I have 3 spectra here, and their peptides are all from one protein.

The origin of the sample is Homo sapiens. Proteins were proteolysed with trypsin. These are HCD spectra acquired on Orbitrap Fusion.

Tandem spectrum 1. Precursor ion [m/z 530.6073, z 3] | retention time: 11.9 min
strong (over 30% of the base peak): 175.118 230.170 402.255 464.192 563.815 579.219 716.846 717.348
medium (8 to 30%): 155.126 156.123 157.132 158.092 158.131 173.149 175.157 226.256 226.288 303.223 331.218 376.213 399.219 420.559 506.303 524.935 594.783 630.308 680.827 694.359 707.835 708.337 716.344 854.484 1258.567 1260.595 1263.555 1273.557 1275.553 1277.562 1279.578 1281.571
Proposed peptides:
- [TMT6plex]-TAHK[TMT6plex]DDC[Carbamidomethyl]ER: 99%
Peaks accounted for: y1-NH3+ at 158.092, y1+ at 175.118, intact tag at 230.170, a1+ at 303.223, b1+ at 331.218, b2+ at 402.255, y3+ at 464.192, b5++ at 506.303, parent-NH3+++ at 524.935, b6++ at 563.815, y4+ at 579.219, y7++ at 594.783, y8++ at 630.308

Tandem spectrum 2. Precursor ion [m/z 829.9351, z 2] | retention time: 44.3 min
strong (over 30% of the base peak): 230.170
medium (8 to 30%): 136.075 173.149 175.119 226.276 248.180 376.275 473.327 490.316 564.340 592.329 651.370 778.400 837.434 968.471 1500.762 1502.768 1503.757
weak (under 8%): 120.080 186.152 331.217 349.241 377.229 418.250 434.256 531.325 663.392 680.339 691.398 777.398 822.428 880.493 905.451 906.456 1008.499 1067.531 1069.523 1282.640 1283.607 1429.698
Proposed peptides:
- [TMT6plex]-FGGTVMGESGMK[TMT6plex]: 99%
Peaks accounted for: F immonium at 120.080, intact tag at 230.170, a1+ at 349.241, y1+ at 376.275, b2+ at 434.256, y3+ at 564.340, b4+ at 592.329, y4+ at 651.370, b5+ at 691.398, b6+ at 822.428, y6+ at 837.434, y7+ at 968.471, b8+ at 1008.499, y8+ at 1067.531, y11+ at 1282.640, b11+ at 1283.607

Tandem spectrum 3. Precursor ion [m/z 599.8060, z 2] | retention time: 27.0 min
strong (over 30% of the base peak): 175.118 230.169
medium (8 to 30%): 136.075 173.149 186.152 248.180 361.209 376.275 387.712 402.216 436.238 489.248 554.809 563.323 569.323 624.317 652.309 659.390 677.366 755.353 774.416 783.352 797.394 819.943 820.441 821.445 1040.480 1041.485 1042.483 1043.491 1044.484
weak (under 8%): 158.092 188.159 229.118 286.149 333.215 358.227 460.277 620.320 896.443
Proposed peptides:
- [TMT6plex]-GN[Deamidated]SYMIQR: 98%
Peaks accounted for: Y immonium at 136.075, y1-NH3+ at 158.092, y1+ at 175.118, intact tag at 230.169, y2-NH3+ at 286.149, b2+ at 402.216, b3+ at 489.248, a4+ at 624.317, b4+ at 652.309, a5+ at 755.353, b5+ at 783.352, y6+ at 797.394, b6+ at 896.443

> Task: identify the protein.
Integrin alpha-3 (ITGA3, P26006).

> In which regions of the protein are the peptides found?
TAHKDDCER (97-105), GNSYMIQR (222-229), FGGTVMGESGMK (775-786).

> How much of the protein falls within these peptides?
3% of the sequence (29 out of 1051 residues).